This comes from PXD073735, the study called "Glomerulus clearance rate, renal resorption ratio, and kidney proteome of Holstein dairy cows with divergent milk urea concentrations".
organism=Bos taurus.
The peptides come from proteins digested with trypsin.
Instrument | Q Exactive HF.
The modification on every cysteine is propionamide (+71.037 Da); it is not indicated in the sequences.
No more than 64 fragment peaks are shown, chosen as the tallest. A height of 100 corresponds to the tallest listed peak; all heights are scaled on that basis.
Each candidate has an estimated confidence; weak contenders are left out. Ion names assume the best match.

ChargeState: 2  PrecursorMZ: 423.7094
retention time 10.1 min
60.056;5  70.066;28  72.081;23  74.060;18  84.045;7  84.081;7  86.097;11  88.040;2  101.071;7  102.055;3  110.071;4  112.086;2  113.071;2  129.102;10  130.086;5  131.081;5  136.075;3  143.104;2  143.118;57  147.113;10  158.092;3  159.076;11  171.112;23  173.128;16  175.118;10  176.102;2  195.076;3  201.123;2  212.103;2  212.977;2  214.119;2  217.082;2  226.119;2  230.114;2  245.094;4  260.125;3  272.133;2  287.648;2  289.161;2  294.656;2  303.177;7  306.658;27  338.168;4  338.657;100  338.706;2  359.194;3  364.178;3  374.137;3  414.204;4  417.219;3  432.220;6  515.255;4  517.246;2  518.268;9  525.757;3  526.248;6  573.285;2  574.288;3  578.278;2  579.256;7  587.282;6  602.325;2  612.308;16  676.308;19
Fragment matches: 175.118 -> y1+ +R; 303.177 -> y2+ +Q; 432.220 -> y3+ +E; 579.256 -> y4+ +M[Oxidation]; 676.308 -> y5+ +P; 338.657 -> y5++; 171.112 -> b2+ +AV; 158.092 -> y1-NH3+; 414.204 -> y3-H2O+; 515.255 -> y4-CH4SO+; 612.308 -> y5-CH4SO+; 306.658 -> y5-CH4SO++; 143.118 -> a2+; 245.094 -> int. PM[Oxidation]; 374.137 -> int. PM[Oxidation]E; 70.066 -> P immonium; 72.081 -> V immonium; 84.045 -> E-H2O immonium; 101.071 -> Q immonium; 102.055 -> E immonium; 112.086 -> R-NH3 immonium
Interpretation: AVPM[Oxidation]EQR (very high)
Matched intensity: 65% | Taxon: Bos taurus | Order taken from the database: A1-V2